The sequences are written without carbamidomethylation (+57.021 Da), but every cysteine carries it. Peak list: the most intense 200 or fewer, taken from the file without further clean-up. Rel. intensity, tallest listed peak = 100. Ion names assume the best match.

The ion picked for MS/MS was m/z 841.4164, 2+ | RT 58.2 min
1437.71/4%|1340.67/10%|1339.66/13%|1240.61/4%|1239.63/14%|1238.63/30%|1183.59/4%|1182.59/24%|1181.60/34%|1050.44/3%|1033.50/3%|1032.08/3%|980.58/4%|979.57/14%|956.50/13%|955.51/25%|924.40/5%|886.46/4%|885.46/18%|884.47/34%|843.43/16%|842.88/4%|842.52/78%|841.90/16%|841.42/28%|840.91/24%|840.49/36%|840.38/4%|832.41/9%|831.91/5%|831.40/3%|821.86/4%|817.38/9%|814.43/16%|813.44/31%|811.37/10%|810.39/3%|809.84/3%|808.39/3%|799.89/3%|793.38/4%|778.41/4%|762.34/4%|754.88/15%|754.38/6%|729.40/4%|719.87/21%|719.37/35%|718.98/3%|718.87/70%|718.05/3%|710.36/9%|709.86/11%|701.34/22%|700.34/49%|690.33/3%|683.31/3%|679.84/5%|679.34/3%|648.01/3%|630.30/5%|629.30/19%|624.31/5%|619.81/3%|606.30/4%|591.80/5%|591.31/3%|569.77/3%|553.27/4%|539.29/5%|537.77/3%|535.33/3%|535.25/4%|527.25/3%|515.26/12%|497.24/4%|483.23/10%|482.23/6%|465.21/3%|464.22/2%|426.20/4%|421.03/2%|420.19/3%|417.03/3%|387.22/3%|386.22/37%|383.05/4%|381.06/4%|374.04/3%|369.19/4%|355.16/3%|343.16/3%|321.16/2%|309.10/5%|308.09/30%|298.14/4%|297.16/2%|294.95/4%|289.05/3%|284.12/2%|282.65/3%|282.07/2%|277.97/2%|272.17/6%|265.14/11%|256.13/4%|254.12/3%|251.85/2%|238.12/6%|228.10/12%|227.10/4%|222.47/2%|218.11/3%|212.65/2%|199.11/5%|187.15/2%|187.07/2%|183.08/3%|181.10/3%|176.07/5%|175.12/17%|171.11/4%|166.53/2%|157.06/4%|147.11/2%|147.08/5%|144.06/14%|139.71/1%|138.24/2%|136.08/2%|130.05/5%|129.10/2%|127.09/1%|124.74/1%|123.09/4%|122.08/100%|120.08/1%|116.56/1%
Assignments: 175.12 is y1, 386.22 is y3, 515.26 is y4, 629.30 is y5, 700.34 is y6, 813.44 is y7, 884.47 is y8, 955.51 is y9, 1181.60 is y11, 591.31 is y11 2+, 1238.63 is y12, 619.81 is y12 2+, 1339.66 is y13, 718.87 is y14 2+, 754.38 is y15 2+, 343.16 is b4, 369.19 is y3-NH3, 683.31 is y6-NH3, 709.86 is y14-H2O 2+, 157.06 is b2-H2O, 228.10 is b3-H2O, 426.20 is b5-H2O, 483.23 is b6-H2O, 147.08 is a2, 218.11 is a3, 832.41 is parent-H2O 2+, 841.42 is parent 2+, 171.11 is int(PT-CO), 181.10 is int(PT-H2O), 199.11 is int(PT), 227.10 is int(PE), 238.12 is int(SAP-H2O), 256.13 is int(SAP), 298.14 is int(PEA), 355.16 is int(GPEA), 482.23 is int(PTGPE), 553.27 is int(PTGPEA), 387.22 is y3 M+1, 701.34 is y6 M+1, 710.36 is y14-H2O 2+ M+1, 719.37 is y14 2+ M+1, 719.87 is y14 2+ M+2, 956.50 is y9 M+1, 1182.59 is y11 M+1, 1183.59 is y11 M+2, 1239.63 is y12 M+1
ID: SSAPTGPEAAIANEPNR (confident)
Modifications: none; Elemental formula: C69H112N22O27; Monoisotopic mass: 1680.8067 Da; Precursor error: +6.8 ppm; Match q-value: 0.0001; Protein match: Cuticular protein, putative (IscW_ISCW008454, B7PRE4); Position in protein: 103-119; Protein's organism: Ixodes scapularis; Measured neutral mass: 1680.818 Da

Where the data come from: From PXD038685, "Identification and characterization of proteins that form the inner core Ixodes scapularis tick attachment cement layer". The study's record names Ixodes scapularis and Oryctolagus cuniculus. The sample: extract: urea protein extract, trypsin digest. Proteins were digested with trypsin. The measurements were made on Q Exactive HF.